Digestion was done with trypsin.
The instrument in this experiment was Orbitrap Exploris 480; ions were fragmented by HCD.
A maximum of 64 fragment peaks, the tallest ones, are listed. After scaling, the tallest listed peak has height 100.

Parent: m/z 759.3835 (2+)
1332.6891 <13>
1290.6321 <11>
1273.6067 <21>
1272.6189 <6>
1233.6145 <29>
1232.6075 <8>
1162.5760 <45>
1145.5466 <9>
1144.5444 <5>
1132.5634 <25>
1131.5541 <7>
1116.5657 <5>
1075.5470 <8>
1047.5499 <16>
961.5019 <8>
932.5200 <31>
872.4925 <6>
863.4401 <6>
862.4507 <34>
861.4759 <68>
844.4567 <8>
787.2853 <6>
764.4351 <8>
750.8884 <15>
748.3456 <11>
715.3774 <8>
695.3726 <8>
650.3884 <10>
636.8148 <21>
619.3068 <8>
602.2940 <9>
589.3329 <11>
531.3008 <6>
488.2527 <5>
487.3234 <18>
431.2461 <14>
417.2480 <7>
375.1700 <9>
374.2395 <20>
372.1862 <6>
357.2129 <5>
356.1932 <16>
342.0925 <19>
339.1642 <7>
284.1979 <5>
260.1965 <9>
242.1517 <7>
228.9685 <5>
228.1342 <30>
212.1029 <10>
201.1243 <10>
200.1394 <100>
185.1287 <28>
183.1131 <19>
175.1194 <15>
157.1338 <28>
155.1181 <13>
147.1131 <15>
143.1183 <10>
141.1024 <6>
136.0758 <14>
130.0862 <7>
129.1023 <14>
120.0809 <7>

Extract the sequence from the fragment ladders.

The precursor is at m/z 759.3835, its charge is 2+, and its neutral mass is 1516.752 Da.

The y-ion series, read from the C-terminus, with a start of 19.018 (water plus a proton):
y1 147.1131: +128.0953 = K
y2 260.1965: +113.0834 = L/I
y3 374.2395: +114.0430 = N
y4 487.3234: +113.0839 = L/I
y5 650.3884: +163.0650 = Y
y6 764.4351: +114.0467 = N
y7 861.4759: +97.0408 = P
y8 932.5200: +71.0441 = A
y9 1047.5499: +115.0299 = D
y10 1162.5760: +115.0261 = D
y11 1290.6321: +128.0561 = Q
Going from the last y ion to the whole peptide (MH+): 227.13 = perhaps A + R, or L/I + N, or Q + V (order unknown)

b fragments, read from the N-terminus, starting with one proton (1.007):
b2 228.1342: +227.1269 = perhaps A + R, or L/I + N, or Q + V (order unknown)
b3 356.1932: +128.0590 = Q

From these steps alone: [227.1269]QDDAPNYLNLK. I and L are not distinguished.

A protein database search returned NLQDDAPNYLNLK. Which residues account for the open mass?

227.1269 Da is NL, whose residues add up to 227.127.
Peptide mass: 1516.752 Da (calculated).

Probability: 99%
Matched peaks:
a_2 200.1394
y_7 861.4759
y_10 1162.5760
y_8 932.5200
b_2 228.1342
y_11-NH3 1273.6067
y_11-H2O^2 636.8148
y_3 374.2395
y_4 487.3234
y_9 1047.5499
b_3 356.1932
y_1 147.1131
y_1-H2O 129.1023
y_7^2 431.2461
Imm-Y 136.0758
y_11 1290.6321
int. PN 212.1029
y_5 650.3884
y_2 260.1965
int. PNYLN 602.2940
int. PNY 375.1700
y_10-NH3 1145.5466
y_6 764.4351
int. PNYLNL 715.3774
y_7-NH3 844.4567
y_1-NH3 130.0862
int. LQ 242.1517
b_3-NH3 339.1642
y_11-H2O 1272.6189
int. PNYL 488.2527
y_3-NH3 357.2129